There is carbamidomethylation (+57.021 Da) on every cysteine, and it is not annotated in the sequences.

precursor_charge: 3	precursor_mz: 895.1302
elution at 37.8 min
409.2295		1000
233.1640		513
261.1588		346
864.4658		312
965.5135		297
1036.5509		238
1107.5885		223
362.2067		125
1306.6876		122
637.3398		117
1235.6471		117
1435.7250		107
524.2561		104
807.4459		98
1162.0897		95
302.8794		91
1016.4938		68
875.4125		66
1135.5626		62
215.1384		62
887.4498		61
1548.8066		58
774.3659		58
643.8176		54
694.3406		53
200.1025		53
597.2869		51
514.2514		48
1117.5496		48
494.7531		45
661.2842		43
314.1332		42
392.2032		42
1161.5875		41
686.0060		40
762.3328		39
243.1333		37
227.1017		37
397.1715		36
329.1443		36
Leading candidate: FITPESTVM[+15.9949]LLEAQAATGGIIDPHR
Certainty: very high
Close rivals: -
Modified residues: oxidation on M9
Calculated monoisotopic mass: 2682.3687 Da
Precursor error: +0.0 ppm
Backbone bonds with an ion: 14 of 24
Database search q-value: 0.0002
Protein match: Desmoplakin (Dsp, E9Q557)
Species: Mus musculus
Order taken from the database: F1-I2, P4-L10, G19-I20, P23-R25
Peak labels:
y3	409.2295
a2	233.1640
b2	261.1588
y8	864.4658
y9	965.5135
y10	1036.5509
y11	1107.5885
b3	362.2067
y13	1306.6876
y5	637.3398
y12	1235.6471
y14	1435.7250
y4	524.2561
y7	807.4459
y22(2+) isotope	1162.0897
b10	1135.5626
int(IT)	215.1384
y15	1548.8066
int(AQ)	200.1025
int(PESTV)	514.2514
b10-H2O	1117.5496
int(PESTVM[+15.9949])	661.2842
int(PES)	314.1332
y3-NH3	392.2032
y22(2+)	1161.5875
int(LE)	243.1333
int(PE)	227.1017
int(EAQ)	329.1443

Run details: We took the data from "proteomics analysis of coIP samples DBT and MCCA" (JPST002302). Sample organism: Mus musculus. The sample: genotype: wild type; treatment: anti-MCCA antibody pull-down. The peptides come from proteins digested with trypsin. Instrument and fragmentation method: Q Exactive, HCD.